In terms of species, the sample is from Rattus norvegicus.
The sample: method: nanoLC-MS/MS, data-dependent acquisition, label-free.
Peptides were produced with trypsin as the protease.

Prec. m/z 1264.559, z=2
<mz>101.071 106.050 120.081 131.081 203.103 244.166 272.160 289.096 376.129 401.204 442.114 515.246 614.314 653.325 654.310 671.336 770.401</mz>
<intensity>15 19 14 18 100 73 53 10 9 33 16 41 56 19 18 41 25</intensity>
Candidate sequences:
1) [Carbamidomethyl]-TLENVGVMMEAIFNSESC[Carbamidomethyl]QQPS: 40%
Peaks accounted for: immonium Q (101.071) | y1 (106.050) | immonium F (120.081) | a1 (131.081) | y2 (203.103) | a2 (244.166) | b2 (272.160) | int C[Carbamidomethyl]Q (289.096) | int SC[Carbamidomethyl]Q (376.129) | b3 (401.204) | b4 (515.246) | b5 (614.314) | b6-H2O (653.325) | b6-NH3 (654.310) | b6 (671.336) | b7 (770.401)